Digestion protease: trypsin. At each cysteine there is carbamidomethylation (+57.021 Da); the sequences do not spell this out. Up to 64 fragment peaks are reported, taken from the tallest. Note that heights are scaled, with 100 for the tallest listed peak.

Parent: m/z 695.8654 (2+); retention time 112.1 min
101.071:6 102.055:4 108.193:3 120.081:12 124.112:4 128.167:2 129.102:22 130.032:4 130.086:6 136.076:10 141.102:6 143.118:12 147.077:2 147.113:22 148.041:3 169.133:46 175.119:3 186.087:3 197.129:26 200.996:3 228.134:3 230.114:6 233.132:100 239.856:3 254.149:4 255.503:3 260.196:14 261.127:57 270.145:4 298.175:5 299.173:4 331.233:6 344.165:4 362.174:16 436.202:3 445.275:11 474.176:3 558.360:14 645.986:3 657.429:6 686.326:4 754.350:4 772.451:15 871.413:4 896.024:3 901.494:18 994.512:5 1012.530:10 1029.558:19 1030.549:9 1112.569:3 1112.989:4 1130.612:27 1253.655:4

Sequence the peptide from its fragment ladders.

Neutral mass 1389.716 Da (precursor m/z 695.8654, 2+).

y ions read from the C-terminal end; the starting point is water plus a proton (19.018):
y1 147.113: +128.095 = K
y2 260.196: +113.083 = L/I
y3 331.233: +71.037 = A
y4 445.275: +114.042 = N
y5 558.360: +113.085 = L/I
y6 657.429: +99.069 = V
y7 772.451: +115.022 = D
y8 901.494: +129.043 = E
y9 1029.558: +128.064 = Q
y10 1130.612: +101.054 = T
From the end of the y ladder to the whole peptide (MH+): 260.11 = maybe L/I + M(+15.99), or P + Y; order not shown

b series from the N-terminal end, starting value H+ (1.007):
b2 261.127: +260.120 = maybe L/I + M(+15.99), or P + Y; order not shown
b3 362.174: +101.047 = T

From these steps alone: [260.120]TQEDVLNALK. Mass does not tell L from I, so L stands for either.

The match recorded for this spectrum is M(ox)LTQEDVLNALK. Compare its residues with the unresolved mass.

M(ox)L accounts for the 260.120 gap (calc. 260.119).
Calculated mass 1389.717 Da; observed 1389.716 Da.

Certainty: 0.99
Annotated peaks: 101.071 (immonium Q), 102.055 (immonium E), 129.102 (y1-H2O), 130.086 (y1-NH3), 147.113 (y1), 186.087 (int NA), 197.129 (b2-CH4SO), 228.134 (int LN), 230.114 (int TQ), 233.132 (a2), 260.196 (y2), 261.127 (b2), 298.175 (b3-CH4SO), 299.173 (int LNA), 331.233 (y3), 344.165 (b3-H2O), 362.174 (b3), 445.275 (y4), 558.360 (y5), 657.429 (y6), 772.451 (y7), 901.494 (y8), 1012.530 (y9-NH3), 1029.558 (y9), 1130.612 (y10)